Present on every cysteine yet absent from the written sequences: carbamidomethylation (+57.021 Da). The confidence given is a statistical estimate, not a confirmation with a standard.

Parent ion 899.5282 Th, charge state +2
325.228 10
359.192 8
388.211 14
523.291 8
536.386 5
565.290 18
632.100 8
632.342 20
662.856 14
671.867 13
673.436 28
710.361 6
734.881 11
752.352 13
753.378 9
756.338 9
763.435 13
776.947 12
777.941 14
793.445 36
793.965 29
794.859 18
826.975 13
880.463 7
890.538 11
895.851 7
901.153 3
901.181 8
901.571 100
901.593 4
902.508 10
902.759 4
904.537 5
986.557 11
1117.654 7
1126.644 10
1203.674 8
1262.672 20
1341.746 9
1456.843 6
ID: VLPILHGLGTDSHLVVK
Match probability: 90%
Formula: C83H140N22O22 | Intensity explained: 21% | Backbone bonds with an ion: 5 of 16 | Observed mass: 1797.042 Da | Residues whose order the peaks leave open: V1-L2, P3-L5, G7-S12, H13-V15, V16-K17
Labelled peaks:
* 536.39 = b5
* 673.44 = b6
* 776.95 = b15 2+
* 793.45 = y15 2+
* 890.54 = p-H2O 2+
* 1203.67 = b12
* 1262.67 = y12

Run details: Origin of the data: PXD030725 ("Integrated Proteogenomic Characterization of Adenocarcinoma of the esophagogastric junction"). Material from Homo sapiens was analysed. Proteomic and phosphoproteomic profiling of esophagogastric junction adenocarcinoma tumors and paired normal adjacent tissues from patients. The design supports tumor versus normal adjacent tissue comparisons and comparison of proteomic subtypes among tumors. Recorded for this sample: material: esophagogastric junction tissue. Digestion was done with trypsin. Data acquired on autoflex.